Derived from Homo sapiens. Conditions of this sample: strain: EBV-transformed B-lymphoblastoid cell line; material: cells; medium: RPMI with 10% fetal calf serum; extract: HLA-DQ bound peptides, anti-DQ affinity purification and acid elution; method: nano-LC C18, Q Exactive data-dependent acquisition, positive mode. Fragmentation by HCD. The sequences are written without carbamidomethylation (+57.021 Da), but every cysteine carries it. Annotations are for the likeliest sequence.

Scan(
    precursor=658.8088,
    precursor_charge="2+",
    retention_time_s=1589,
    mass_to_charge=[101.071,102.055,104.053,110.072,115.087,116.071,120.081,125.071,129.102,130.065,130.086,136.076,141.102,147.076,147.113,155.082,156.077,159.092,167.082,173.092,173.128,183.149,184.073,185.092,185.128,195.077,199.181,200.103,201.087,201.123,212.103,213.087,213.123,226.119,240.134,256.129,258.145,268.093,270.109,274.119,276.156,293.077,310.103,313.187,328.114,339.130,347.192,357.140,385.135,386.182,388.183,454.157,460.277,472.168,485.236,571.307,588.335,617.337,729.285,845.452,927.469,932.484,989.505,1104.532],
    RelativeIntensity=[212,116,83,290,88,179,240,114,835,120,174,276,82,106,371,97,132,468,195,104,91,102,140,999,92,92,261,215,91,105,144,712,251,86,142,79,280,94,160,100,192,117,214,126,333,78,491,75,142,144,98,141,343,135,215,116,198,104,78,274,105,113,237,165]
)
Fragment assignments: 147.113 y1; 276.156 y2; 347.192 y3; 460.277 y4; 588.335 y5; 845.452 y7; 932.484 y8; 989.505 y9; 1104.532 y10; 213.087 b2; 328.114 b3; 385.135 b4; 472.168 b5; 729.285 b7; 129.102 y1-H2O; 130.086 y1-NH3; 258.145 y2-H2O; 571.307 y5-NH3; 195.077 b2-H2O; 310.103 b3-H2O; 454.157 b5-H2O; 185.092 a2; 357.140 a4; 173.092 AE-CO internal; 185.128 IA internal; 200.103 AQ internal; 201.087 AE internal; 270.109 PDG internal; 274.119 SW internal; 313.187 AQI internal; 386.182 WAQ internal; 101.071 imm. Q; 102.055 imm. E; 159.092 imm. W
Match: DPDGSWAQIAEK, secure
PTMs: none; Molecular formula: C57H85N15O21; Precursor error: -1.1 ppm; Intensity explained: 67%; Source protein: Immunoglobulin superfamily member 8 (IGSF8, Q969P0); Measured neutral mass: 1315.603 Da; Order not shown by the fragments: D1-P2, W6-A7